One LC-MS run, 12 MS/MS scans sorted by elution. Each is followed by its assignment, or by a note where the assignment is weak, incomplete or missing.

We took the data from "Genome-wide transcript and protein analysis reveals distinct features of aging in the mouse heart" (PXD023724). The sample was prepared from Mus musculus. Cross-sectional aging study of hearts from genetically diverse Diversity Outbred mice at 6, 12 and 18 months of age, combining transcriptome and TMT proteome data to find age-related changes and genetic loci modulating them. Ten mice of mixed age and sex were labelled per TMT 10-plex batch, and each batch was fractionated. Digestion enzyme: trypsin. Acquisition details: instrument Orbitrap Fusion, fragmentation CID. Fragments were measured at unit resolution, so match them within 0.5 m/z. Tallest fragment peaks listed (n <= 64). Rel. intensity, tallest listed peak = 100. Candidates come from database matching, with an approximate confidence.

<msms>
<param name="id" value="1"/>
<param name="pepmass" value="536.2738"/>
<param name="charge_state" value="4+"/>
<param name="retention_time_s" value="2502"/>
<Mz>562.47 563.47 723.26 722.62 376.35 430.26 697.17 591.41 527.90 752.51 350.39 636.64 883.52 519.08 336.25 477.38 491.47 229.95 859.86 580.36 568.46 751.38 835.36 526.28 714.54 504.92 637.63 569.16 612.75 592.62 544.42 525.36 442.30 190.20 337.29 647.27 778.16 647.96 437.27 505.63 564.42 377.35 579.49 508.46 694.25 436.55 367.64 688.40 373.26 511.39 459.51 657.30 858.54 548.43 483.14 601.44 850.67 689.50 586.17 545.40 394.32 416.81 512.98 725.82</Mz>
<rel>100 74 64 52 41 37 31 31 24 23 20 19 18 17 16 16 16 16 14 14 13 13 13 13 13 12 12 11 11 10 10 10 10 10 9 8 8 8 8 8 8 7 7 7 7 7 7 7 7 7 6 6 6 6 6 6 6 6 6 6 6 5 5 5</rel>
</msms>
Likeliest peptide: unknown
Neutral mass: 2141.066 Da

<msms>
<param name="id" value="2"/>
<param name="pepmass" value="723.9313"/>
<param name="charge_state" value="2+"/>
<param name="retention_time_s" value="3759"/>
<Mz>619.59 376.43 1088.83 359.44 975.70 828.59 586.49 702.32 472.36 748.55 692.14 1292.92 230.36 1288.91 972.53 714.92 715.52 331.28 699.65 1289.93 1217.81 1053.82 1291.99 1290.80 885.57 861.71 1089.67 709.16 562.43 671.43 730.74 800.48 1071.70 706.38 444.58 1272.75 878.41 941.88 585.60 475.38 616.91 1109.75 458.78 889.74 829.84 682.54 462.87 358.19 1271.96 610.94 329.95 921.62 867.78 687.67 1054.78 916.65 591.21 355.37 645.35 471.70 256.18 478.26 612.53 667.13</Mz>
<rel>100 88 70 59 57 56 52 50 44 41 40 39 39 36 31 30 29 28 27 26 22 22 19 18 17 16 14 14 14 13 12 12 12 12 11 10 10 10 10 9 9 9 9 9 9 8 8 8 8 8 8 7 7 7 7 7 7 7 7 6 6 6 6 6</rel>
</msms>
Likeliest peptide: (+229.16)-Q(+0.98)INLEGSVK(+229.16) (probable)
Formula: C58[13C]8H113N13[15N]2O20 | Calculated mass: 1445.8495 Da | Species: Mus musculus | Neutral mass: 1445.848 Da
Peak annotations:
ion	m/z
a1	331.28
b1	359.44
y1	376.43
a2	444.58
b2	472.36
y2	475.38
y3	562.43
b3	586.49
y4	619.59
b4-NH3	682.54
b4	699.65
parent-H2O^2+	714.92
y5	748.55
b5	828.59
y6	861.71
b6	885.57
b7	972.53
y7	975.70
b8	1071.70
y8	1088.83
y8 isotope	1089.67

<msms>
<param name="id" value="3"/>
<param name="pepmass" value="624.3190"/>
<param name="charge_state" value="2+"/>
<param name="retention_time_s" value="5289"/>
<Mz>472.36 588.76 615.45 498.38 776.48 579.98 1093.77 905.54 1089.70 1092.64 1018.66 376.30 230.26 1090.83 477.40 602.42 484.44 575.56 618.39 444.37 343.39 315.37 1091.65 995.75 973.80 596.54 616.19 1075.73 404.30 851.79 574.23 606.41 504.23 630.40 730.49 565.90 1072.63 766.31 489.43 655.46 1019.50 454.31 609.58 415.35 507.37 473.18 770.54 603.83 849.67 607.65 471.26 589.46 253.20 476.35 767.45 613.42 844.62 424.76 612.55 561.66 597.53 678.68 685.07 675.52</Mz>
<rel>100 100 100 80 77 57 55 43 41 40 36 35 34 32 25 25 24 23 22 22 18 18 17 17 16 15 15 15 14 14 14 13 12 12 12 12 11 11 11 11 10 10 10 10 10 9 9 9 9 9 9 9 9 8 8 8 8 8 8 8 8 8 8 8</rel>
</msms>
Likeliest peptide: (+229.16)-LEASITEYA + a sodium ion in place of a proton (+21.982 Da) (site open) (probable)
Species: Mus musculus | Neutral mass: 1246.623 Da
Peak annotations:
ion	m/z
y2	253.20
a1	315.37
b1	343.39
y3	404.30
a2	444.37
b2-H2O	454.31
b2	472.36
b2 isotope	473.18
b4-H2O	612.55
parent-H2O^2+	615.45
y5	618.39
b4	630.40
y7	776.48
b6	844.62
y8	905.54
b7	995.75

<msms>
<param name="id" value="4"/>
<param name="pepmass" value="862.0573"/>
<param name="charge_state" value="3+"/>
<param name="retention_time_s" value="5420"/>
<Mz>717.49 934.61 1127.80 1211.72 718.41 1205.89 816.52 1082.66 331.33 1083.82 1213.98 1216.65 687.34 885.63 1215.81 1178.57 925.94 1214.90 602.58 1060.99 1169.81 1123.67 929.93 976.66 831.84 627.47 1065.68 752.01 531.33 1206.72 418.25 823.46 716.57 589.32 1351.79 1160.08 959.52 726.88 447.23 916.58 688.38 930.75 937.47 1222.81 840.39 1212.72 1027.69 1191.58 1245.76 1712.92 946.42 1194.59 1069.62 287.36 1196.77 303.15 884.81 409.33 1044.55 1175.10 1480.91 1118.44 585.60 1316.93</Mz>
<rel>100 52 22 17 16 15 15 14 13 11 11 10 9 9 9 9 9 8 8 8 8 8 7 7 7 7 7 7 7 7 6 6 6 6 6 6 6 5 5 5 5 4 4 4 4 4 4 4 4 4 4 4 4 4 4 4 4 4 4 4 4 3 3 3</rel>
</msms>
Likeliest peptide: (+229.16)-TSLADVC(+57.02)FVEEQNNVYC(+57.02)ER, carrying a sodium ion in place of a proton (+21.982 Da) at an undetermined site (probable)
Species: Mus musculus | Neutral mass: 2583.150 Da
Peak annotations:
ion	m/z
y2-NH3	287.36
b1	331.33
b2	418.25
y3-NH3	447.23
b3	531.33
b4	602.58
y4	627.47
b10^2+	687.34
b5	717.49
b5 isotope	718.41
b11^2+	752.01
b6	816.52
y6-NH3	823.46
y6	840.39
y14^2+	934.61
y7-NH3	937.47
b7	976.66
y16^2+	1027.69
y8	1082.66
y8 isotope	1083.82
b8	1123.67
y18^2+	1127.80
b18-H2O^2+	1196.77
b18^2+	1205.89
y9	1211.72
y9 isotope	1212.72
b9	1222.81

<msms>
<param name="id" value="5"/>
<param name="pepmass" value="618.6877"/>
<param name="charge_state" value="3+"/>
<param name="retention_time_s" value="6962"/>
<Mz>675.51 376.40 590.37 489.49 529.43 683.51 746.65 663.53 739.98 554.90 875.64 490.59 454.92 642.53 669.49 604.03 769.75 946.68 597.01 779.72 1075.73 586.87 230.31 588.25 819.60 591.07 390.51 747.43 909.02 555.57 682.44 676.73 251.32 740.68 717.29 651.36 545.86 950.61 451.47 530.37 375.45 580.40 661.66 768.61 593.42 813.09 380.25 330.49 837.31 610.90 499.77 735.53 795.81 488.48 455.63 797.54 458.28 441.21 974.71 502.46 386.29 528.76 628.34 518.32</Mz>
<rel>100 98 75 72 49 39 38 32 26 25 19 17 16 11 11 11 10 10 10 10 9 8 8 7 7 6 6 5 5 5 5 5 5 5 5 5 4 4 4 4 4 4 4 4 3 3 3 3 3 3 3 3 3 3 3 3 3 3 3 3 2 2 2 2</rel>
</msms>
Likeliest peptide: (+229.16)-LADLHEAEAWIK(+229.16) (confident)
Formula: C80[13C]8H138N18[15N]2O23 | Calculated mass: 1853.0453 Da | Species: Mus musculus | Neutral mass: 1853.041 Da
Peak annotations:
ion	m/z
y1	376.40
b6^2+	454.92
y2	489.49
b3	529.43
b3 isotope	530.37
b8^2+	554.90
b9^2+	590.37
b4	642.53
y9^2+	663.53
y3	675.51
b10^2+	683.51
b11^2+	739.98
y4	746.65
b5	779.72
y5	875.64
y6	946.68
y7	1075.73

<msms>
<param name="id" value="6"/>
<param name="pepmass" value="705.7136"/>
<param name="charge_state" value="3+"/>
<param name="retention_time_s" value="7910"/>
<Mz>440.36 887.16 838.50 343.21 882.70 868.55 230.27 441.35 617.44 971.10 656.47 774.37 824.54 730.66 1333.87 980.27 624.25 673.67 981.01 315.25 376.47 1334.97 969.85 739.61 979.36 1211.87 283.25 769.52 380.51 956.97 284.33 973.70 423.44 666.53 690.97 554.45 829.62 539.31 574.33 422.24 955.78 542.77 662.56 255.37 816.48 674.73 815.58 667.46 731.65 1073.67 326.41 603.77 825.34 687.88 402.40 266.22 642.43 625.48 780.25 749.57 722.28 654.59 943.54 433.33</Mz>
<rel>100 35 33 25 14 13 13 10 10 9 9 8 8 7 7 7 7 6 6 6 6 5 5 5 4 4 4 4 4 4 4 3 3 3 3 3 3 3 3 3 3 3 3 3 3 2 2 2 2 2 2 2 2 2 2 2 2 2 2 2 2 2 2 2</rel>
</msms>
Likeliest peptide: (+229.16)-LPNANETLELLSEPPAR plus a sodium ion in place of a proton (+21.982 Da), site not determined (probable)
Species: Mus musculus | Neutral mass: 2114.119 Da
Peak annotations:
ion	m/z
a1	315.25
y3 or b1	343.21
y4 or b2	440.36
b3	554.45
b9^2+	617.44
y6	656.47
b11^2+	730.66
b5	739.61
y7	769.52
b12^2+	774.37
y15^2+ or b13^2+	838.50
b6	868.55
y8	882.70
y16^2+ or b14^2+	887.16
b16^2+	971.10

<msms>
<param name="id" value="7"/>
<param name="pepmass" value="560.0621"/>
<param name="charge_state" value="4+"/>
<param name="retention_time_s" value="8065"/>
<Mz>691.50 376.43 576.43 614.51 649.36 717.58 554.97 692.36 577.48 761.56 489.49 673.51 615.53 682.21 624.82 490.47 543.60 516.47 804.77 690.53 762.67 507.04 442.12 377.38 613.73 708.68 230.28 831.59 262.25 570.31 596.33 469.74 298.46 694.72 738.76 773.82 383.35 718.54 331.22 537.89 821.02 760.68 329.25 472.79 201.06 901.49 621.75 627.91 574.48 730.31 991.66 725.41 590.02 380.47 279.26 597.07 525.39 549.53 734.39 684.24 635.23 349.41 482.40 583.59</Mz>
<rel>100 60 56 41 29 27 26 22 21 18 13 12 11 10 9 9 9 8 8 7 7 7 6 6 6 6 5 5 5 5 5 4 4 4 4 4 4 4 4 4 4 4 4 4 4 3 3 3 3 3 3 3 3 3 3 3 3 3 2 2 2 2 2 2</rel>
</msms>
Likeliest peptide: (+229.16)-VITAFNDGLNHLDSLK(+229.16) with a sodium ion in place of a proton (+21.982 Da); the site is not settled (probable)
Neutral mass: 2236.219 Da
Peak annotations:
ion	m/z
b1	329.25
y1	376.43
y1 isotope	377.38
y2	489.49
b3	543.60
y3	576.43
y3 isotope	577.48
b4	614.51
b4 isotope	615.53
y4-H2O or y10-NH3^2+	673.51
y10^2+	682.21
y4	691.50
y4 isotope	692.36
b11^2+	717.58
b5	761.56
b5 isotope	762.67
b13^2+	831.59

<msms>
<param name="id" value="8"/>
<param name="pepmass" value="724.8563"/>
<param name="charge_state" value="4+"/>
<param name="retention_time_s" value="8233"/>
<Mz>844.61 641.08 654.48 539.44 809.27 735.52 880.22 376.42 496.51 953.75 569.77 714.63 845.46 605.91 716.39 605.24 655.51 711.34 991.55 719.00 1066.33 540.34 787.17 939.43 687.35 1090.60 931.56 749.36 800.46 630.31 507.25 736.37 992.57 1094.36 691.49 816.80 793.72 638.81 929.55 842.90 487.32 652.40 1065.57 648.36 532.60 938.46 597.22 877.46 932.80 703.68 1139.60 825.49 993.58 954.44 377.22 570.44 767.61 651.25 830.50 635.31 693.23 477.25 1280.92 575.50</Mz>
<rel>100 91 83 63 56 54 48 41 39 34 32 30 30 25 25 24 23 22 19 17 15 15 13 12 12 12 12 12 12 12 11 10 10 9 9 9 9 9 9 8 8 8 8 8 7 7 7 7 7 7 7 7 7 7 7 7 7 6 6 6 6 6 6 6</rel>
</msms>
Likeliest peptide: (+229.16)-EEIDQM(+15.99)FAAFPPDVTGNLDYK(+229.16) with a sodium ion in place of a proton (+21.982 Da); the site is not settled (probable)
Species: Mus musculus | Neutral mass: 2895.396 Da
Peak annotations:
ion	m/z
y1	376.42
b6^2+	496.51
y2	539.44
y2 isotope	540.34
b9^2+	641.08
y3	654.48
y3 isotope	655.51
b10^2+	714.63
b4	716.39
y11^2+	735.52
y4	767.61
y12^2+	809.27
y13^2+ or b5	844.61
y14^2+ or b13^2+	880.22
b14^2+	929.55
y6	938.46
y15^2+	953.75
b6	991.55
b6 isotope	992.57
b17^2+	1065.57
y18-H2O^2+	1139.60

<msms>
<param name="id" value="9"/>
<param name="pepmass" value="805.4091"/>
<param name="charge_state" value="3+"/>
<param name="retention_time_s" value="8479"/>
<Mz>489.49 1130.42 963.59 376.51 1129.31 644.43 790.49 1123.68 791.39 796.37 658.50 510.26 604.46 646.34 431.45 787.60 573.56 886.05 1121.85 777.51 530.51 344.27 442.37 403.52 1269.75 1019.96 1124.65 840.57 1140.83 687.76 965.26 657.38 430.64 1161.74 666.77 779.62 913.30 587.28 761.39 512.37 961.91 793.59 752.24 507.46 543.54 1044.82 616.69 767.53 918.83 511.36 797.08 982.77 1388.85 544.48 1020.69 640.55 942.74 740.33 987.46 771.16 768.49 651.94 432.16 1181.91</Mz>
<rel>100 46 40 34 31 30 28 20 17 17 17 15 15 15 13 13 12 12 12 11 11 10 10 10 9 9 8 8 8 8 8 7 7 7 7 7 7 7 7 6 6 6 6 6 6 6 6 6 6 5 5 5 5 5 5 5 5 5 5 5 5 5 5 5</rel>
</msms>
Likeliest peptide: (+229.16)-NSVNPVWNEGFEWDLK(+229.16) + a sodium ion in place of a proton (+21.982 Da) (site open) (probable)
Species: Mus musculus | Neutral mass: 2413.205 Da
Peak annotations:
ion	m/z
b1	344.27
y1	376.51
b2	431.45
y2	489.49
b3-H2O	512.37
b3	530.51
y7^2+	573.56
y3	604.46
b4	644.43
y4	790.49
y4 isotope	791.39
b6	840.57
y12^2+	886.05
b14^2+	963.59
b15^2+	1019.96
b8-NH3	1123.68
b8-NH3 isotope	1124.65
b8	1140.83
b9	1269.75
y9	1388.85

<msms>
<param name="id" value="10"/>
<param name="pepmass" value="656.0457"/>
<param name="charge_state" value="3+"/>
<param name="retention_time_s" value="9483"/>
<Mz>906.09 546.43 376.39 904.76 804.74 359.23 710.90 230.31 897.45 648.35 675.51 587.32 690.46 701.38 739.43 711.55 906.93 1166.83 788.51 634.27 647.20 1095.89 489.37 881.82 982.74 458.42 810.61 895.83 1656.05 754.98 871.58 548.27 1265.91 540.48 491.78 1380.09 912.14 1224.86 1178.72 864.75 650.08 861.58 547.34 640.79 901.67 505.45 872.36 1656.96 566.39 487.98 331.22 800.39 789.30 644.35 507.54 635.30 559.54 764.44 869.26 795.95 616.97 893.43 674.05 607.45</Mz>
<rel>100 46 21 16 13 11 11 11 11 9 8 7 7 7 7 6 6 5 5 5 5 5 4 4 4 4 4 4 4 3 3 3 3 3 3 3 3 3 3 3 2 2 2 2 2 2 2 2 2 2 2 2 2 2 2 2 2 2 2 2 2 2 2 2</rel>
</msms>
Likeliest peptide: none found
Neutral mass: 1965.115 Da

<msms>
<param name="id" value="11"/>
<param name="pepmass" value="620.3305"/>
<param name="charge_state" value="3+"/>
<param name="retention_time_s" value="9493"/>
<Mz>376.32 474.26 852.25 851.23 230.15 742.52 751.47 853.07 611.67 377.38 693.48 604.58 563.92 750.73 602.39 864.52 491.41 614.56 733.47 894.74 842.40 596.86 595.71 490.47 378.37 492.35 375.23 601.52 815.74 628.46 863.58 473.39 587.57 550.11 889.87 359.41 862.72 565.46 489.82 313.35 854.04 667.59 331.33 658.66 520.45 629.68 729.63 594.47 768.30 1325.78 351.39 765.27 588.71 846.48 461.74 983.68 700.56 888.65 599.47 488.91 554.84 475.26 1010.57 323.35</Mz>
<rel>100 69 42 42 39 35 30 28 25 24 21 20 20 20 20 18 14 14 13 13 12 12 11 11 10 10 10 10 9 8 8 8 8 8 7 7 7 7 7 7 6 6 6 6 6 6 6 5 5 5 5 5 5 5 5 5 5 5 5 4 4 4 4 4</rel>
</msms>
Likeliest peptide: (+229.16)-EDLAAFVEELDK(+229.16) with a sodium ion in place of a proton (+21.982 Da); the site is not settled (probable)
Species: Mus musculus | Neutral mass: 1857.970 Da
Peak annotations:
ion	m/z
a1	331.33
y1	376.32
y1 isotope	377.38
y2-H2O	473.39
b2	474.26
b2 isotope	475.26
y2	491.41
b8-H2O^2+	554.84
b8^2+	563.92
y8^2+	601.52
y3	604.58
parent-H2O^3+	614.56
b9^2+	628.46
y10^2+	693.48
y4	733.47
b11^2+	742.52
y11^2+	750.73
y6	983.68

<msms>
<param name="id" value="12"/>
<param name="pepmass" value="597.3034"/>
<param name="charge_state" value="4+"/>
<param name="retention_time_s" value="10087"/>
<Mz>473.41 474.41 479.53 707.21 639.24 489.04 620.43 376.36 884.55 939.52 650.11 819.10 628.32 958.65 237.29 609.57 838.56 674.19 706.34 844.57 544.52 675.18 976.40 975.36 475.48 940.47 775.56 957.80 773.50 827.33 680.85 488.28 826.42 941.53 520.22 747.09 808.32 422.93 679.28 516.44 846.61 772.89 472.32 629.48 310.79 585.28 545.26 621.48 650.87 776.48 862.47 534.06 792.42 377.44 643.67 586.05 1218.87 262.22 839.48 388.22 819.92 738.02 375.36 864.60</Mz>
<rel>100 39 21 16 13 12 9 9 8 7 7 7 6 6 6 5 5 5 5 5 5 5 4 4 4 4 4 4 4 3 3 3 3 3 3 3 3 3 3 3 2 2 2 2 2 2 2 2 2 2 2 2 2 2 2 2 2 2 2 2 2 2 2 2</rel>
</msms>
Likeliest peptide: (+229.16)-PMGIM(+15.99)SILEEEC(+57.02)MFPK(+229.16) (likely) / (+229.16)-PM(+15.99)GIMSILEEEC(+57.02)MFPK(+229.16) (unlikely)
These differ only in where the modification sits.
Neutral mass: 2385.184 Da
Peak annotations, taking the likeliest candidate:
ion	m/z
y1	376.36
y1 isotope	377.44
y2	473.41
y2 isotope	474.41
b7-H2O^2+	479.53
y3	620.43
y3 isotope	621.48
b4	628.32
b4 isotope	629.48
y9^2+	706.34
b5	775.56
b5 isotope	776.48
b6	862.47